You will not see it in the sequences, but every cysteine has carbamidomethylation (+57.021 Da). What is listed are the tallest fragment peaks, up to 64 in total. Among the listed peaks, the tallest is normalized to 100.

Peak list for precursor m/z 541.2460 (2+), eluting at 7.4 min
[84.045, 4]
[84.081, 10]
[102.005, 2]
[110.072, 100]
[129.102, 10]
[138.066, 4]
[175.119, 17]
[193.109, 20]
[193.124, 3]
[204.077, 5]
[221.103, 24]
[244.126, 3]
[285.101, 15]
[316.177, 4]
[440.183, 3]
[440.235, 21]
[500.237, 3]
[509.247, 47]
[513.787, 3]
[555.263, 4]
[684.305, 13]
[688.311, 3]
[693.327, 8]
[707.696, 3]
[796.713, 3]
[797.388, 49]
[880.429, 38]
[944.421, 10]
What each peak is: 175.119 (y1), 440.235 (y3), 555.263 (y4), 684.305 (y5), 797.388 (y6), 944.421 (y7), 285.101 (b2), 880.429 (y7-CH4SO), 221.103 (b2-CH4SO), 509.247 (precursor-CH4SO²⁺), 84.045 (Imm-E-H2O), 110.072 (Imm-H)
Likeliest peptide: HM(ox)LEDQHR (99%)
Modifications: oxidation on M2; Error: +0.3 ppm; Backbone bonds with an ion: 6 of 7; Source protein: Peroxisomal biogenesis factor 3 (MEDL_11337, A0A8S3QI41); Protein's organism: Mytilus edulis; Observed mass: 1080.477 Da; Order not fixed by the main ion series: Q6-H7

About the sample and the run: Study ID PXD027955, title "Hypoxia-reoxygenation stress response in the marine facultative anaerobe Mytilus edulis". Species of origin: Mytilus edulis. Recorded for this sample: material: digestive gland mitochondria; extract: phosphoprotein enrichment; treatment: normoxic control. Protein digestion was performed with trypsin. Instrument | Q Exactive.